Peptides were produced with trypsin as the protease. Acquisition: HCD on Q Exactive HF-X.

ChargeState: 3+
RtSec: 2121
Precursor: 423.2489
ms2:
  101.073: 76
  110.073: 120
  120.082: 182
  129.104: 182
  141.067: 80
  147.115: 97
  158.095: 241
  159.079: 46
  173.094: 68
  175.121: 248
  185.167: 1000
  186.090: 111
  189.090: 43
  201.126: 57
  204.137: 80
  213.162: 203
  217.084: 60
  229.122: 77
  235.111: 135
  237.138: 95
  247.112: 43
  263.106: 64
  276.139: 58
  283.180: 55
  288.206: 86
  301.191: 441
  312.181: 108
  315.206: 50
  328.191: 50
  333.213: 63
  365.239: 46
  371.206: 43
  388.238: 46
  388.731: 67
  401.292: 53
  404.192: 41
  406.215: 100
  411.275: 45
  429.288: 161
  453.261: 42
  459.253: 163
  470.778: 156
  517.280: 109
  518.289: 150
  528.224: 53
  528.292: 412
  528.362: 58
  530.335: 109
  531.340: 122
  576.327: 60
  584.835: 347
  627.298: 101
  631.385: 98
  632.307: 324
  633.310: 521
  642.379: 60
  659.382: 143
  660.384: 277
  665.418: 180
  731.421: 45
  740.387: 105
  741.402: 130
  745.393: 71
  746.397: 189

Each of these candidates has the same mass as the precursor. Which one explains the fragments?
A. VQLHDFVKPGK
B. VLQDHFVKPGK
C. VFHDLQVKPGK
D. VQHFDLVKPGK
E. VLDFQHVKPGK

Choice E (VLDFQHVKPGK). Matched b and y ions per candidate: 6 for A, 8 for B, 6 for C, 7 for D and 12 for E.

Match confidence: 99%
Fragment ions: 147.115 -> y1 | 204.137 -> y2 | 301.191 -> y3 | 429.288 -> y4 | 528.362 -> y5 | 665.418 -> y6 | 333.213 -> y6++ | 470.778 -> y8++ | 528.292 -> y9++ | 584.835 -> y10++ | 213.162 -> b2 | 328.191 -> b3 | 740.387 -> b6 | 129.104 -> y1-H2O | 283.180 -> y3-H2O | 411.275 -> y4-H2O | 388.731 -> y7-NH3++ | 576.327 -> y10-NH3++ | 185.167 -> a2 | 201.126 -> int. LD-CO | 229.122 -> int. LD | 235.111 -> int. DF-CO | 237.138 -> int. HV | 263.106 -> int. DF | 276.139 -> int. FQ | 528.224 -> int. DFQH | 101.073 -> immonium Q | 110.073 -> immonium H | 120.082 -> immonium F